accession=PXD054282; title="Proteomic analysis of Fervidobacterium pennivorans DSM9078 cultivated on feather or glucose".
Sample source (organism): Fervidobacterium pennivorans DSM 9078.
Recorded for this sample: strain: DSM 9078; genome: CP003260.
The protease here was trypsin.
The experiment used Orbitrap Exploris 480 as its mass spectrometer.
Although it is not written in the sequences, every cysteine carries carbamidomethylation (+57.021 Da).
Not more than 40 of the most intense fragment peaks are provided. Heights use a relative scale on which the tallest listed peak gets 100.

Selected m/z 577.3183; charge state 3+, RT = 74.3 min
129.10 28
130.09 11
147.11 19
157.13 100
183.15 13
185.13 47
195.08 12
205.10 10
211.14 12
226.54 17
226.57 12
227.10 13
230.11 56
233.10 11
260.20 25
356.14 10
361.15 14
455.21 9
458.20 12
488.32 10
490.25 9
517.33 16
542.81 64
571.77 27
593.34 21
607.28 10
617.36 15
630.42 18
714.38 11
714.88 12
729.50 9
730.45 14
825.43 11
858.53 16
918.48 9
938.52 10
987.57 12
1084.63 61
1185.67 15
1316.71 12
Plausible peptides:
#1 ALTQMTPEEVIKEIK (confidence 99%)
Elemental formula: C76H132N18O25S | Precursor mass error: -0.1 ppm | Cleavages seen: 10 of 14 | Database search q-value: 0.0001 | Source protein: NADH:ubiquinone oxidoreductase, NADH-binding (51 kD) subunit (Ferpe_1118, H9UCH6) | Taxon: Fervidobacterium pennivorans | Precursor neutral mass: 1728.933 Da
Peak annotations:
129.10 y1-H2O
130.09 y1-NH3
147.11 y1
157.13 a2
185.13 b2
205.10 int(MT-CO)
227.10 int(PE)
230.11 int(TQ)
233.10 int(MT)
260.20 y2
356.14 int(PEE)
361.15 int(TQM)
517.33 y4
542.81 y9^2
593.34 y10^2
630.42 y5
714.38 y12-NH3^2
714.88 y12-NH3^2 M+1
858.53 y7
987.57 y8
1084.63 y9
1185.67 y10
1316.71 y11